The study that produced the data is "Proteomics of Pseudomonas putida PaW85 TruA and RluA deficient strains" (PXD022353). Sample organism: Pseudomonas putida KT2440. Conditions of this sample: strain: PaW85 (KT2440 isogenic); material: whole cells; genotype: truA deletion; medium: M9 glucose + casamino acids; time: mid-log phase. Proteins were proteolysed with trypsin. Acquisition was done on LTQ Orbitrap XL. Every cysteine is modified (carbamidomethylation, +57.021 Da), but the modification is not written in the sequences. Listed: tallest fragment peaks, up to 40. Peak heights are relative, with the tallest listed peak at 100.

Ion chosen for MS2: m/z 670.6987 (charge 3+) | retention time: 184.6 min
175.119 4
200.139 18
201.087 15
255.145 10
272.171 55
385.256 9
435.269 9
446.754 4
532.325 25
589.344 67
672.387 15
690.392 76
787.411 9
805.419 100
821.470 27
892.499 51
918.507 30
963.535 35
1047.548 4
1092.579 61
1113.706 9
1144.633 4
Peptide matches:
1. ILAHPAFAAAELDTGFIPR: 75%
2. IIAHPAFAAAELDTGFIPR: 25%
Neutral mass: 2009.074 Da
Marked peaks (best match):
175.12,y1
201.09,internal AE
255.15,y2-NH3
272.17,y2
385.26,y3
435.27,b4
446.75,b9++
532.33,b5
589.34,y5
672.39,y6-H2O
690.39,y6
787.41,y7-H2O
805.42,y7
821.47,b8
892.50,b9
918.51,y8
963.54,b10
1047.55,y9
1092.58,b11